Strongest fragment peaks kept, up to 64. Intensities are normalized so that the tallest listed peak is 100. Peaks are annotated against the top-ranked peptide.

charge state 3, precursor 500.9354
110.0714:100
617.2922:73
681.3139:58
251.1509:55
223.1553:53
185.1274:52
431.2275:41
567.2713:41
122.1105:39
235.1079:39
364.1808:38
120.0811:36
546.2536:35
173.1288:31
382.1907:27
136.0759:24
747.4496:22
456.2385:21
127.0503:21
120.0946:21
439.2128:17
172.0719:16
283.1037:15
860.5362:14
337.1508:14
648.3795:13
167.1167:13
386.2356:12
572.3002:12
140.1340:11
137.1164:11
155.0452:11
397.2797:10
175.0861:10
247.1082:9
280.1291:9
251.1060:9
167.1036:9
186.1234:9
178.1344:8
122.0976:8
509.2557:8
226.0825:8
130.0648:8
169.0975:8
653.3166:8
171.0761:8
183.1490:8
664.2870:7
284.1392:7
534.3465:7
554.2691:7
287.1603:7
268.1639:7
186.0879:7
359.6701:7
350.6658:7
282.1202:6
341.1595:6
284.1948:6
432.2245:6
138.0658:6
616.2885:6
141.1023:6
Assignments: 110.0714 [immonium H]; 185.1274 [y(1)]; 747.4496 [y(6)]; 172.0719 [b(2)]; 860.5362 [y(7)]; 648.3795 [y(5)]; 167.1167 [y(1)-H2O]; 155.0452 [b(2)-NH3]; 397.2797 [y(3)]; 282.1202 [int. GSH]; 284.1948 [y(2)]
Match: GNTSGSHIVNHLVR[Label:13C(6)15N(4)]
Estimated confidence: high
Elemental formula: C56[13C]6H103N19[15N]4O20 | Calculated mass: 1499.7832 Da | Error: +0.8 ppm | Matched intensity: 21% | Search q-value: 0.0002 | From protein: Regulator of nonsense transcripts 1 (UPF1, Q92900) | Location: 149-162 | Protein's organism: Homo sapiens | Order not shown by the fragments: G1-N2, T3-H7, N10-H11

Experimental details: organism=Homo sapiens. Digestion: trypsin. MS instrument: Q Exactive.